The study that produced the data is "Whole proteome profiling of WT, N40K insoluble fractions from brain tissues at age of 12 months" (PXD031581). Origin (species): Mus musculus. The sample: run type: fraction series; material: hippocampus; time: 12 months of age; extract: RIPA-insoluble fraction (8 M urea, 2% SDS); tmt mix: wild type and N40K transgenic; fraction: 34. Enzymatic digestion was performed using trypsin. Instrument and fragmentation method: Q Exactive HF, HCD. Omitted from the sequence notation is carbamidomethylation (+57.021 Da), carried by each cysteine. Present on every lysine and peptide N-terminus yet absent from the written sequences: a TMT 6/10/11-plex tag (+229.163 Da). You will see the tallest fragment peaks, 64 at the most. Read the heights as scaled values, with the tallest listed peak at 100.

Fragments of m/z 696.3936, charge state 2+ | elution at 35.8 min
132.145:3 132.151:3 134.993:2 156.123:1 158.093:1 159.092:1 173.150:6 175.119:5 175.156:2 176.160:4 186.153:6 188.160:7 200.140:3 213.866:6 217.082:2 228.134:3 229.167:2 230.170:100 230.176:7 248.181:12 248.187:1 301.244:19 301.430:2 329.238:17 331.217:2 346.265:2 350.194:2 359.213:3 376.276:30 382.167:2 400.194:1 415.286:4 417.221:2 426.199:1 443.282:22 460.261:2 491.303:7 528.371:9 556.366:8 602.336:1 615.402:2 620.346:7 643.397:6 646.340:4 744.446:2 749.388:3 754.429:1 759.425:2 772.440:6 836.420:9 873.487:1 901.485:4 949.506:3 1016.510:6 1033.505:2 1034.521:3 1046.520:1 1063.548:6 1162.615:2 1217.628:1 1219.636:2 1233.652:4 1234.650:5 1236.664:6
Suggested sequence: VNLSEEDK - firm
Modified residues: only the fixed ones | Backbone bonds with an ion: 7 of 7 | Organism: Mus musculus | Measured neutral mass: 1390.773 Da | Order not fixed by the main ion series: none
Peaks accounted for:
132.145 3 ?
132.151 3 ?
134.993 2 ?
156.123 1 ?
158.093 1 ?
159.092 1 ?
173.150 6 ?
175.119 5 ?
175.156 2 ?
176.160 4 ?
186.153 6 ?
188.160 7 ?
200.140 3 NL-CO internal
213.866 6 ?
217.082 2 SE internal
228.134 3 NL internal
229.167 2 ?
230.170 100 cleaved tag
230.176 7 ?
248.181 12 ?
248.187 1 ?
301.244 19 a1+
301.430 2 ?
329.238 17 b1+
331.217 2 ?
346.265 2 ?
350.194 2 ?
359.213 3 ?
376.276 30 y1+
382.167 2 ?
400.194 1 ?
415.286 4 a2+
417.221 2 ?
426.199 1 ?
443.282 22 b2+
460.261 2 ?
491.303 7 y2+
528.371 9 a3+
556.366 8 b3+
602.336 1 y3-H2O+
615.402 2 a4+
620.346 7 y3+
643.397 6 b4+
646.340 4 ?
744.446 2 a5+
749.388 3 y4+
754.429 1 b5-H2O+
759.425 2 ?
772.440 6 b5+
836.420 9 y5+
873.487 1 a6+
901.485 4 b6+
949.506 3 y6+
1016.510 6 b7+
1033.505 2 ?
1034.521 3 ?
1046.520 1 y7-NH3+
1063.548 6 y7+
1162.615 2 ?
1217.628 1 ?
1219.636 2 ?
1233.652 4 ?
1234.650 5 ?
1236.664 6 ?